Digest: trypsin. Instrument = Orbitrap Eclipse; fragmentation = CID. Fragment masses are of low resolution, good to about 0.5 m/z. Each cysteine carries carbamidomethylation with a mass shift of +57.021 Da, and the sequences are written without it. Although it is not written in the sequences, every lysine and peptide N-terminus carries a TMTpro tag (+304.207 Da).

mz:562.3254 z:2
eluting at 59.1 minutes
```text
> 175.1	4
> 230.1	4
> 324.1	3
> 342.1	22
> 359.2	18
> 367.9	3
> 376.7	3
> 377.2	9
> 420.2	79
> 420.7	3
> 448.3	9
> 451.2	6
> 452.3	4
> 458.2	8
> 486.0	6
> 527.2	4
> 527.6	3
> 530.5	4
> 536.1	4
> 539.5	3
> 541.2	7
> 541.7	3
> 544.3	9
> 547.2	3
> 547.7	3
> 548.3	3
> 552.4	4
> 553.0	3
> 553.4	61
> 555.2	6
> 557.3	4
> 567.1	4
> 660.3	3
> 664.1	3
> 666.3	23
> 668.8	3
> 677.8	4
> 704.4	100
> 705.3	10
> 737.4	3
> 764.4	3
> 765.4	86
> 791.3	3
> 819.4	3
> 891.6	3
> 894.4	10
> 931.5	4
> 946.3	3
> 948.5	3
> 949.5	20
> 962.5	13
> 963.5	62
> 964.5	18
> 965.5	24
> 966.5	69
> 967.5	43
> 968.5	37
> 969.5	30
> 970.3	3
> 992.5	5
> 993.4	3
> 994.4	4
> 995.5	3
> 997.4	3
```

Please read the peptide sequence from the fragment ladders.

The 2+ precursor ion, m/z 562.3254, has neutral mass 1122.636 Da.

Stepping through the y ions from the C-terminus, beginning from water plus a proton (19.018):
y1 175.1: +156.1 = R
y3 359.2: +184.1 = tentatively A + L/I, or P + S, order unknown
y4 458.2: +99.0 = V
y5 557.3: +99.1 = V
y6 704.4: +147.1 = F
From the final y ion to the full peptide (MH+): 419.2 = D with the terminal +304.21

b ladder, read from the N-terminal end, beginning with a proton (1.007):
b1 420.2: +419.2 = D with the terminal +304.21
b3 666.3: +246.1 = tentatively D + M, or F + V, or M(+15.99) + V, order unknown
b4 765.4: +99.1 = V
b6 949.5: +184.1 = tentatively A + L/I, or P + S, order unknown
Taking water and the last b ion from MH+ leaves 156.1 = R

What the steps support is DFVV<184.1>R; they leave the rest open.

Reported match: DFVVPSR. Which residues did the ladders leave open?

Gap 184.1 -> PS (184.085)
Peptide mass: 1122.636 Da (calculated).

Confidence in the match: confident, 98%
Identified fragments:
ion	m/z
y1	175.1
y3-NH3	342.1
y3	359.2
b1	420.2
y4	458.2
precursor-H2O++	553.4
y5	557.3
b3	666.3
y6	704.4
y6 13C	705.3
a4	737.4
b4	765.4
b6-H2O	931.5
b6	949.5